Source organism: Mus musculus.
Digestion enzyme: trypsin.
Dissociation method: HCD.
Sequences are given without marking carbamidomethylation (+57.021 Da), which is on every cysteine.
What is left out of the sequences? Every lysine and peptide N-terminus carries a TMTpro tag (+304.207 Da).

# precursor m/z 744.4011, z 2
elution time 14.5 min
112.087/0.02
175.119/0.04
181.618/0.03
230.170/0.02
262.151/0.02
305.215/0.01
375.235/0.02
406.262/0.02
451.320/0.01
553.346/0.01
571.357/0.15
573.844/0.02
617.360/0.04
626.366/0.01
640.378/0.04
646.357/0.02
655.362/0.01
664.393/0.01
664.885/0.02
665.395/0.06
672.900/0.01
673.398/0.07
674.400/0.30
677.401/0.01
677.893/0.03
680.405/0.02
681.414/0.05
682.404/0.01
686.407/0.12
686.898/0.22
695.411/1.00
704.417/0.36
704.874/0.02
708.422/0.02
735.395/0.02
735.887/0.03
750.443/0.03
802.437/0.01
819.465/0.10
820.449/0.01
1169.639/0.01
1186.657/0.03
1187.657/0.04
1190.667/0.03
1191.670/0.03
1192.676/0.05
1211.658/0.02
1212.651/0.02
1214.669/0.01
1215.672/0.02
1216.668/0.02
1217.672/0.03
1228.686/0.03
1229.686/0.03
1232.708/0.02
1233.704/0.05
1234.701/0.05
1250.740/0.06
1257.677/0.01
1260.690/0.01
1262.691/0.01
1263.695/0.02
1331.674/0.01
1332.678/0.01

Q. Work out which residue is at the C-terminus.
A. R (arginine).

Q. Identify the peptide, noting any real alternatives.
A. TTSRS[Phospho]PVLSR
Reliability: 99%

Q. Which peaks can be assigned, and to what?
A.
ion	m/z
y1	175.119
y2	262.151
y3	375.235
y5	571.357
b1	406.262
b4	750.443
y5-18	553.346
y6-98	640.378
b5-98	819.465
precursor-98^2+	695.411
precursor-18^2+	735.395
precursor-17^2+	735.887
imm. R-17	112.087
tag ion	305.215

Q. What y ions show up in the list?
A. y1, y2, y3 and y5.

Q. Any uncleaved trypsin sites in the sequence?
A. 1 found, after R4.

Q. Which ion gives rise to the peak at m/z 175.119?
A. m/z 175.119 is identified as y1, representing the last residue (R), charge 1+.

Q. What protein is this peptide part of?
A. Mitogen-activated protein kinase kinase kinase kinase 4 (Map4k4, P97820), residues 617 to 626 (other genes whose proteins hold it: 1).